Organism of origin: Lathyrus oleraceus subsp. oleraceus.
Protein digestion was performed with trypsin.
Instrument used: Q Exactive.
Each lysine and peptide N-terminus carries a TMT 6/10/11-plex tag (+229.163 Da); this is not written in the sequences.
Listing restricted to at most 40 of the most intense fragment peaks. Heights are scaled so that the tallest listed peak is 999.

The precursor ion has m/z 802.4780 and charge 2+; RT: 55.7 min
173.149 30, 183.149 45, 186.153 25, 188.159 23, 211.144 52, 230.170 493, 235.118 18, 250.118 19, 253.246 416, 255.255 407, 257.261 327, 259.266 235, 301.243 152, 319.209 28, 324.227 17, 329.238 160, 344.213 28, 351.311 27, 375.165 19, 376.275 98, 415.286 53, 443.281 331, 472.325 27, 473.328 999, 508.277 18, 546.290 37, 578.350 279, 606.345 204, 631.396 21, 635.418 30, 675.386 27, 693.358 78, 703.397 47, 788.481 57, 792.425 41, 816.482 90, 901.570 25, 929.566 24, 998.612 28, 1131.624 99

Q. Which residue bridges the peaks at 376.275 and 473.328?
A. It works out to 97.053, which fits proline (P) (residue mass 97.053).

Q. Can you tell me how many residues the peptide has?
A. 10 residues long.

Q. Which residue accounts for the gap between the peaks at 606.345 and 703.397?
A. That is a gap of 97.052, so it matches proline (P) (residue mass 97.053).

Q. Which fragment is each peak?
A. y1 (376.275), y2 (473.328), y4 (675.386), y7 (998.612), b1 (329.238), b2 (443.281), b3 (606.345), b4 (703.397), b5 (816.482), b6 (929.566), b8 (1131.624), a1 (301.243), a2 (415.286), a3 (578.350), a5 (788.481), a6 (901.570), PI-CO internal (183.149), PI internal (211.144), PII internal (324.227), NYP internal (375.165), whole tag (230.170)

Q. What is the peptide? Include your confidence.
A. VNYPIISDPK (confidence 0.99)